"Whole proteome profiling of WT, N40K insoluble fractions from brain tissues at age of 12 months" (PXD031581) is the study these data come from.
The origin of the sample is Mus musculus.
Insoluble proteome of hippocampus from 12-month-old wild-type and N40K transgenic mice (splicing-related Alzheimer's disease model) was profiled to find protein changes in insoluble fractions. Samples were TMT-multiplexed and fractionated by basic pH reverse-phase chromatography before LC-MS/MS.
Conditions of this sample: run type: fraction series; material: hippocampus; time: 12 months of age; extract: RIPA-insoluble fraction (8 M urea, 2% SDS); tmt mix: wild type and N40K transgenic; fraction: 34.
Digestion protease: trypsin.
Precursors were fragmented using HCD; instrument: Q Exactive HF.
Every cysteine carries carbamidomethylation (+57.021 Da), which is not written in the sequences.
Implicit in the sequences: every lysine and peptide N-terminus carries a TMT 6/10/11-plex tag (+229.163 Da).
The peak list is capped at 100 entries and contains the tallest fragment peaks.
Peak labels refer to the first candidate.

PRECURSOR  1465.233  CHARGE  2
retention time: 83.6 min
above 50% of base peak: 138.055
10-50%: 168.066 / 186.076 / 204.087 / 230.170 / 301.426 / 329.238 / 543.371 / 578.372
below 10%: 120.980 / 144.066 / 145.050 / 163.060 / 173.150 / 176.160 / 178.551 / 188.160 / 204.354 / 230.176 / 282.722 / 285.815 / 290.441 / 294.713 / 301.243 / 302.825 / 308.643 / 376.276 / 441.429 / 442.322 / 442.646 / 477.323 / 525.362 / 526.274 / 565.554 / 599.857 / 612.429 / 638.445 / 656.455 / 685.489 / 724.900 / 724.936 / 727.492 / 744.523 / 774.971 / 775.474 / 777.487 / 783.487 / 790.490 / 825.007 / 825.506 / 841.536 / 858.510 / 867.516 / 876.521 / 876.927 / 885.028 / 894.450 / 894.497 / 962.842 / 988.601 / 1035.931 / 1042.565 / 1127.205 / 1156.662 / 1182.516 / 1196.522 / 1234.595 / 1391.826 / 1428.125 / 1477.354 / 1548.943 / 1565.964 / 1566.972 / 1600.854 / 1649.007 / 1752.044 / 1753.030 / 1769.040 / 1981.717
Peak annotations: 376.276 is y1 | 477.323 is y2 | 578.372 is y3 | 329.238 is b1 | 442.322 is b2 | 543.371 is b3 | 656.455 is b4 | 727.492 is b5 | 841.536 is b6 | 988.601 is b7 | 525.362 is b3-18 | 638.445 is b4-18 | 301.243 is a1 | 138.055 is oxonium HexNAc fragment | 144.066 is oxonium HexNAc fragment | 168.066 is oxonium HexNAc-2H2O | 186.076 is oxonium HexNAc-H2O | 204.087 is oxonium HexNAc | 783.487 is Y0(2+) | 885.028 is Y1(2+) | 1565.964 is Y0 | 1769.040 is Y1 | 230.170 is tag ion | 1566.972 is Y0 iso1
Call: VLTLANFTTK carrying about 1362 Da of N-glycan of unsettled composition, taking the precursor as the M+1 isotope peak (90%)
Neutral mass: 2928.451 Da